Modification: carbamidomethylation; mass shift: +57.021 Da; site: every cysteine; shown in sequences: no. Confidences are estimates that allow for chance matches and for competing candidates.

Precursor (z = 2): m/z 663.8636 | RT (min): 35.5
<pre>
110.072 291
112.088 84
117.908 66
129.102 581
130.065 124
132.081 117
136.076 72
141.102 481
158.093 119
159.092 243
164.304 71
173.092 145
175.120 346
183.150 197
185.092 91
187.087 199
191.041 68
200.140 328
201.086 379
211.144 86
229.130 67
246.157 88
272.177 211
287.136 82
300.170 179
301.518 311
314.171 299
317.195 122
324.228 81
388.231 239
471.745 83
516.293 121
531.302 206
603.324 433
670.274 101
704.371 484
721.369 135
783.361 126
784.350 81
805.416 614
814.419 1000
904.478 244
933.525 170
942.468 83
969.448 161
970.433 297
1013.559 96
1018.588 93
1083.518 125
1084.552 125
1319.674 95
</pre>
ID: AEIAKPADWVAR
Match confidence: 0.99
Formula: C60H95N17O17; Calculated mass: 1325.7092 Da; Precursor error: +2.6 ppm; Explained intensity: 29%; Cleavages seen: 6 of 11; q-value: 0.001; Protein match: Zinc-dependent metalloprotease (OGH68_20405, A0ABY6I997); Order not shown by the fragments: A1-E2, A4-K5, P6-D8, W9-V10
Labelled peaks:
  175.120 y1 +R
  246.157 y2 +A
  531.302 y4 +WV
  814.419 y7 +PAD
  1013.559 y9 +AK
  201.086 b2 +AE
  314.171 b3 +I
  158.093 y1-NH3
  229.130 y2-NH3
  173.092 a2
  112.088 Imm-R-NH3
  159.092 Imm-W
Further peaks fit a co-eluting peptide: LWSSGHTEAIVTTSQAAAR, charge 3, m/z 662.68; its peaks: b2 300.170, y3 317.195, y4 388.231, y6 603.324, y7 704.371, y8 805.416, y9 904.478, b9 969.448

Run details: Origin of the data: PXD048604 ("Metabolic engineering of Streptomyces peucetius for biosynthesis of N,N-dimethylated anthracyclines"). Species of origin: Streptomyces peucetius subsp. caesius. The protease here was trypsin. Mass spectrometer: Q Exactive HF. Fragmentation method: HCD.